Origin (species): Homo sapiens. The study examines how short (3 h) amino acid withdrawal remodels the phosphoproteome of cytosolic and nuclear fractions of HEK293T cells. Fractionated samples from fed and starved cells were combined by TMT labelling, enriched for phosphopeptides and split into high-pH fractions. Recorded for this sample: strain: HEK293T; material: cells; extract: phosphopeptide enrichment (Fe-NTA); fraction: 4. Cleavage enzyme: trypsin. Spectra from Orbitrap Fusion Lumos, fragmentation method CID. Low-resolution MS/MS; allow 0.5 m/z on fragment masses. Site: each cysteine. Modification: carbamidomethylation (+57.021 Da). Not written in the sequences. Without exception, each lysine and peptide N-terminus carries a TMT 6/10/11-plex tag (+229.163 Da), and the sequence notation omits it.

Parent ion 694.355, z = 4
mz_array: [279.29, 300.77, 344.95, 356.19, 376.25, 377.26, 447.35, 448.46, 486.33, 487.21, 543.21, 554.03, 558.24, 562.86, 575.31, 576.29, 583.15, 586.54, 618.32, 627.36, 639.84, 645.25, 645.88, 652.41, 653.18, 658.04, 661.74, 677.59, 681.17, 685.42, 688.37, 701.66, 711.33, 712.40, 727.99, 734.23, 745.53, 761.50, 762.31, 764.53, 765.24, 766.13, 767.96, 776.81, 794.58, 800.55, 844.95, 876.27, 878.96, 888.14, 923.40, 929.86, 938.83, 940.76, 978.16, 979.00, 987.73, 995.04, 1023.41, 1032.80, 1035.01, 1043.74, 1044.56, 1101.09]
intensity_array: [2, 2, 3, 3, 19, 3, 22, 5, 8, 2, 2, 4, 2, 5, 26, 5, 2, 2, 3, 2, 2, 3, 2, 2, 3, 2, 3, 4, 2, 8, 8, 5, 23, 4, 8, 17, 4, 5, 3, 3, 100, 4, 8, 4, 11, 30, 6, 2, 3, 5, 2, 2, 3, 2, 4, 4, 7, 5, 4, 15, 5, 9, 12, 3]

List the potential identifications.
{"QQPQPSQTES(ph)PQEAQIIQAK": "98%"}

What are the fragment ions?
376.25 = y1; 377.26 = y1 isotope; 447.35 = y2; 448.46 = y2 isotope; 486.33 = b2; 487.21 = b2 isotope; 575.31 = y3; 576.29 = y3 isotope; 688.37 = y4; 711.33 = b4; 761.50 = y11++; 923.40 = b14++; 995.04 = b16-H3PO4++; 1032.80 = y16++; 1043.74 = b16++